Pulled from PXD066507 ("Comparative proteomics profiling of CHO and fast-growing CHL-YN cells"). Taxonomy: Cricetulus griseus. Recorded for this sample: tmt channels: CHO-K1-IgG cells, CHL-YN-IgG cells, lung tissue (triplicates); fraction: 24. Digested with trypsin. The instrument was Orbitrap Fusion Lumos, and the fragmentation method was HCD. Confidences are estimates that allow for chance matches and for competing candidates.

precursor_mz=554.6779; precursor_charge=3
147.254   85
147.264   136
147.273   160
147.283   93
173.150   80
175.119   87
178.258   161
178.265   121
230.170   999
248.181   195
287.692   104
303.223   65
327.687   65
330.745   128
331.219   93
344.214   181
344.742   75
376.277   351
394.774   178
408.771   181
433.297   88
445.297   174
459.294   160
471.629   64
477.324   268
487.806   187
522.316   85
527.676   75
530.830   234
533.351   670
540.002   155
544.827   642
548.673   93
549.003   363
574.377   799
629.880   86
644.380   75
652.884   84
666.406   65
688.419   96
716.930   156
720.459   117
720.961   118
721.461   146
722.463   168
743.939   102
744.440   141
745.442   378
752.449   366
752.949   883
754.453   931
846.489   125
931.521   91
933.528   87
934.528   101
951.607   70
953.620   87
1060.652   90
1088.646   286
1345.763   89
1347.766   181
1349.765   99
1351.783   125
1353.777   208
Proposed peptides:
  (tmt)-TK(tmt)QTGNPTK(tmt) | 0.99
Formula: C64[13C]12H131N16[15N]3O21
Calculated mass: 1661.0081 Da
Precursor error: +2.3 ppm
Residues the ladder does not order: none
Peak annotations:
mz,ion
376.28,y1
477.32,y2
574.38,y3
287.69,y3^2
688.42,y4
745.44,y5
846.49,y6
666.41,y8^2
331.22,b1
344.74,b2^2
408.77,b3^2
459.29,b4^2
487.81,b5^2
1088.65,b6
544.83,b6^2
303.22,a1
1060.65,a6
548.67,prec-H2O^3
549.00,prec-NH3^3
230.17,whole tag